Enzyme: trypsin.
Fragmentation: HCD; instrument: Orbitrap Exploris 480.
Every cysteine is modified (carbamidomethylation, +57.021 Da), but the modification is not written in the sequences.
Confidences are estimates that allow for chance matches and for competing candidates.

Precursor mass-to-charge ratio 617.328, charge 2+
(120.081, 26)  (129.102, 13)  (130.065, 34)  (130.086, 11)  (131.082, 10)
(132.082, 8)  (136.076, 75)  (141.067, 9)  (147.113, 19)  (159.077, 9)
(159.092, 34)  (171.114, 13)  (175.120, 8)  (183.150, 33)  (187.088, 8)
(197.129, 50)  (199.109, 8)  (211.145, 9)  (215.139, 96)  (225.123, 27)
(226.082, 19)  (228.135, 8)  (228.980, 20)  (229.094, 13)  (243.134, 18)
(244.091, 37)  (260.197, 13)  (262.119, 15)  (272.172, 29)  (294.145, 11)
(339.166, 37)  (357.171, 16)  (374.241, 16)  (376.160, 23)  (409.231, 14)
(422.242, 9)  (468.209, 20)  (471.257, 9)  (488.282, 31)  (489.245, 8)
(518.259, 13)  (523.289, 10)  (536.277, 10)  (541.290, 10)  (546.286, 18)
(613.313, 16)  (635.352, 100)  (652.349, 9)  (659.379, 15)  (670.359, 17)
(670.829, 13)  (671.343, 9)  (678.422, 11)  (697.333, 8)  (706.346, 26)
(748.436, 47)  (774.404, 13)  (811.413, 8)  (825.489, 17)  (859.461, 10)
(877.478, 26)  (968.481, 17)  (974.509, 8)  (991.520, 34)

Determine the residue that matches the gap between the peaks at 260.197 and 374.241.
The observed gap, 114.044, agrees with the residue mass of asparagine (N), 114.043.

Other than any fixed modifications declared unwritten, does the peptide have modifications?
Modifications to report: none.

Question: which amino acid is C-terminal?
Lysine, i.e. K.

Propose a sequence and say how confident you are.
ELNEIFNNIK
Match confidence: 0.99

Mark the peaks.
y1 (147.113), y2 (260.197), y3 (374.241), y4 (488.282), y5 (635.352), y6 (748.436), y7 (877.478), y8 (991.520), b2 (243.134), y1-18 (129.102), y1-17 (130.086), y4-17 (471.257), y7-18 (859.461), b2-18 (225.123), b3-18 (339.166), b4-18 (468.209), a2 (215.139), internal-NE-18 (226.082), internal-LN (228.135), internal-NN (229.094), internal-NE (244.091), internal-FN (262.119), internal-FNN (376.160), internal-IFNN (489.245), immonium F (120.081)

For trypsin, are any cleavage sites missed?
No missed sites.

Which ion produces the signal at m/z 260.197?
m/z: 260.197 | Ion: y2 | Description: the last 2 residues (IK), charge 1+

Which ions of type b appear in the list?
b2.

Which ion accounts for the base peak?
m/z 635.352 is due to y5, that is, the last 5 residues (FNNIK), charge 1+.